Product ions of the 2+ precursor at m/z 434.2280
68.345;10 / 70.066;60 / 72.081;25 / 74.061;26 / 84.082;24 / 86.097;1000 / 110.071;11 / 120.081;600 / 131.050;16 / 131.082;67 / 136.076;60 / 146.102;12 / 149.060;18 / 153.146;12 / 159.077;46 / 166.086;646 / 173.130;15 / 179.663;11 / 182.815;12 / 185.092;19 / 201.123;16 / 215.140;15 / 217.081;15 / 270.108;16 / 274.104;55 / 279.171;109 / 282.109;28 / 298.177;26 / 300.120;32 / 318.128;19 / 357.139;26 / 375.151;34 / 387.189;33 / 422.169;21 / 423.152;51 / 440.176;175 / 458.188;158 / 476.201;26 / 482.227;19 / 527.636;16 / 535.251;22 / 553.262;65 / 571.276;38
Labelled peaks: {"166.086": "y1 +F", "279.171": "y2 +L", "159.077": "b2 +SA", "274.104": "b3 +D", "375.151": "b4 +T", "476.201": "b5 +T", "357.139": "b4-H2O", "458.188": "b5-H2O", "571.276": "b6-H2O", "131.082": "a2", "215.140": "int(TI)", "217.081": "int(DT)", "300.120": "int(DTT-H2O)", "318.128": "int(DTT)", "74.061": "T immonium", "86.097": "L/I immonium", "120.081": "F immonium"}
Interpretation: SADTTILF (99%)
Modified residues: none | Precursor error: +3.3 ppm | Bond coverage: 6 of 7 | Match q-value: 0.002 | Observed mass: 866.441 Da | Order taken from the database: S1-A2

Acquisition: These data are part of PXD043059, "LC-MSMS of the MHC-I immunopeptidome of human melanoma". The sample is from Homo sapiens. The sample: extract: MHC class I immunoprecipitated peptides. No protease was used to prepare these peptides. Spectra from orbitrap.